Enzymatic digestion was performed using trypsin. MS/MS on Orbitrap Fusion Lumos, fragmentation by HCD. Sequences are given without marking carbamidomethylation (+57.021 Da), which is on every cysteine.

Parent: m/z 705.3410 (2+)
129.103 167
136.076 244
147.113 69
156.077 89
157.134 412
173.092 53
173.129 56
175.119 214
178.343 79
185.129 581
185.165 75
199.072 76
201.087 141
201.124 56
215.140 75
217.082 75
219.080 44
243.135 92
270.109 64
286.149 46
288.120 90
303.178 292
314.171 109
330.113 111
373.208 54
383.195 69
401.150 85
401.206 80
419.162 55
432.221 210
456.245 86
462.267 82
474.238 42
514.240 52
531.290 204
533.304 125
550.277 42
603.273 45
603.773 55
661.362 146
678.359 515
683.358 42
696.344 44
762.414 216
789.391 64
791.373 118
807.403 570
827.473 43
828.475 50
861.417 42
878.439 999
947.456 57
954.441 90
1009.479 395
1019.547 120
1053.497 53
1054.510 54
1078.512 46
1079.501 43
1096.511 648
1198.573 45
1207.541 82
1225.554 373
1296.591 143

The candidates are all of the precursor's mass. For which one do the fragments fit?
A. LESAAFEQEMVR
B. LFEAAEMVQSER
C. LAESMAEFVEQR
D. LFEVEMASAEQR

C fits best. Count of matched b and y ions: 6 for A, 2 for B, 14 for C and 4 for D.

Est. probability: 99%
Marked peaks: 175.12: y1+, 303.18: y2+, 432.22: y3+, 531.29: y4+, 678.36: y5+, 807.40: y6+, 878.44: y7+, 1009.48: y8+, 1096.51: y9+, 1225.55: y10+, 1296.59: y11+, 185.13: b2+, 314.17: b3+, 401.21: b4+, 286.15: y2-NH3+, 789.39: y6-H2O+, 861.42: y7-NH3+, 1207.54: y10-H2O+, 383.20: b4-H2O+, 514.24: b5-H2O+, 157.13: a2+, 373.21: a4+, 173.09: internal AE-CO, 199.07: internal ES-H2O, 201.09: internal AE, 217.08: internal ES, 219.08: internal SM, 270.11: internal AES-H2O, 288.12: internal AES, 419.16: internal AESM